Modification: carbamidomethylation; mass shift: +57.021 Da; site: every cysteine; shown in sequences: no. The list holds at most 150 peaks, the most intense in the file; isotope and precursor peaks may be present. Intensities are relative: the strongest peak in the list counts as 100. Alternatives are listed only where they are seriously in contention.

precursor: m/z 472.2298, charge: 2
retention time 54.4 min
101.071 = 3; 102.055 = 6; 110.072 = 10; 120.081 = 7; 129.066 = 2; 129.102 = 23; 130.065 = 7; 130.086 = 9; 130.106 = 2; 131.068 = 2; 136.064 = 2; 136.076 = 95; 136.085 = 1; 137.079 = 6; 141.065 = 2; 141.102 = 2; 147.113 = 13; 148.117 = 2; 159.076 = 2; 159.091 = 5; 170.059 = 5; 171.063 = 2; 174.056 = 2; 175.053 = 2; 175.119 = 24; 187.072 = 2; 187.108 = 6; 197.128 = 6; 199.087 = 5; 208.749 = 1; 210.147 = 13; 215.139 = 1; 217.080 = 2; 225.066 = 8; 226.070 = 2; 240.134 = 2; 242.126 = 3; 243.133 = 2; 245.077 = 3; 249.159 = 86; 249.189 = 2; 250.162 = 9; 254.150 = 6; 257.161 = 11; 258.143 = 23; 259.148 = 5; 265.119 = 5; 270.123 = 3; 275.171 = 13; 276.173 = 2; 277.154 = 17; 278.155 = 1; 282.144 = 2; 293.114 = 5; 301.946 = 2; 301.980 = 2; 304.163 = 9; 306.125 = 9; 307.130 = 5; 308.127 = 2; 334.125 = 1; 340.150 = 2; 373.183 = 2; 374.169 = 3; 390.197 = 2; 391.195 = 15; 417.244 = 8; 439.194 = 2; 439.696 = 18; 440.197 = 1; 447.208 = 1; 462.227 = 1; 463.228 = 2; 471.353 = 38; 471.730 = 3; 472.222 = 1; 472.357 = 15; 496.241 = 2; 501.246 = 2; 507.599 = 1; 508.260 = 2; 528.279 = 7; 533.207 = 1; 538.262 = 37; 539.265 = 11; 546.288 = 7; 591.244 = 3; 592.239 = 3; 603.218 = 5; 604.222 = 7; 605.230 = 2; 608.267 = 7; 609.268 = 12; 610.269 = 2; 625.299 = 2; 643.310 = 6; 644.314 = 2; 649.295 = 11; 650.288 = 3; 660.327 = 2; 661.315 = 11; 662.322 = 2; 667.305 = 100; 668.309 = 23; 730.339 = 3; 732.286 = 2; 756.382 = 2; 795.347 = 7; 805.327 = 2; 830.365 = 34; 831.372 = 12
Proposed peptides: {"LYEFSER": "99%"}
Elemental formula: C43H62N10O14
Mass error: +0.4 ppm
Order not fixed by the main ion series: none
Ions assigned: 102.055: immonium E, 120.081: immonium F, 136.076: immonium Y, 137.079: immonium Y M+1, 175.119: y1, 217.080: int(SE), 249.159: a2, 250.162: a2 M+1, 265.119: int(YE-CO), 277.154: b2, 278.155: b2 M+1, 293.114: int(YE), 304.163: y2, 373.183: y3-H2O, 374.169: y3-NH3, 391.195: y3, 463.228: precursor-H2O^2, 538.262: y4, 539.265: y4 M+1, 649.295: y5-H2O, 650.288: y5-NH3, 667.305: y5, 668.309: y5 M+1, 830.365: y6, 831.372: y6 M+1

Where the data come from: The sample comes from Arabidopsis thaliana. Conditions of this sample: strain: Columbia-0; genotype: wild type. Proteins were digested with trypsin. Spectra were recorded on Q Exactive HF using HCD fragmentation.